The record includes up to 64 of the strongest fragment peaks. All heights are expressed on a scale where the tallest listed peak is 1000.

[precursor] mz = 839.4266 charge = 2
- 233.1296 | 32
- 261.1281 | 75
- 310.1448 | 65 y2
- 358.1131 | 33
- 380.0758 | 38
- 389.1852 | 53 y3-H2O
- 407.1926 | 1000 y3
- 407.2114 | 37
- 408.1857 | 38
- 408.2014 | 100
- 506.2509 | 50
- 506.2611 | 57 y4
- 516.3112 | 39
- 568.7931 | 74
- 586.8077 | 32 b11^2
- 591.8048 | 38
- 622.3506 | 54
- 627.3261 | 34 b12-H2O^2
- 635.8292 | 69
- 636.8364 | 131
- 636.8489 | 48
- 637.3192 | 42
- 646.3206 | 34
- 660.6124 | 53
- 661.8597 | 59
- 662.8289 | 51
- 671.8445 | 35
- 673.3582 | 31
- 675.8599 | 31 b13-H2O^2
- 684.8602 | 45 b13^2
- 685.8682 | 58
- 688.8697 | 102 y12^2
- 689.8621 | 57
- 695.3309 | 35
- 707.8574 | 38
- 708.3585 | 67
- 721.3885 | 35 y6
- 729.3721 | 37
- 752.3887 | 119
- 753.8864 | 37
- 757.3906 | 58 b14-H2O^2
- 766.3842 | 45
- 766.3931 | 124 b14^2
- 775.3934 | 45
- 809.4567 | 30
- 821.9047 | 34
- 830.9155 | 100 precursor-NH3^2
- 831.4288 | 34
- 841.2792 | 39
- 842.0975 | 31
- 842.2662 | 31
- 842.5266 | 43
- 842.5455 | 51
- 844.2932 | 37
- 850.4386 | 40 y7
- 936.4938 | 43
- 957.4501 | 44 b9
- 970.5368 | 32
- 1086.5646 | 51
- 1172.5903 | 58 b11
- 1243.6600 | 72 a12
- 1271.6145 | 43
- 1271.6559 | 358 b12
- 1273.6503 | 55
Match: ATEARPTTEKSVPYQ
How sure: 99%
Not ruled out: nothing close
Mods: none
Calculated monoisotopic mass: 1676.8370 Da
Explained intensity: 51%
Protein's organism: Mus musculus
Neutral mass: 1676.839 Da

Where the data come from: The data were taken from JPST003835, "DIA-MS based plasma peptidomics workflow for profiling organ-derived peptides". The sample originates from Mus musculus. Experimental condition: material: liver; extract: endogenous peptide extract. Peptides analyzed as is, no protease digest. Mass spectrometer: timsTOF HT.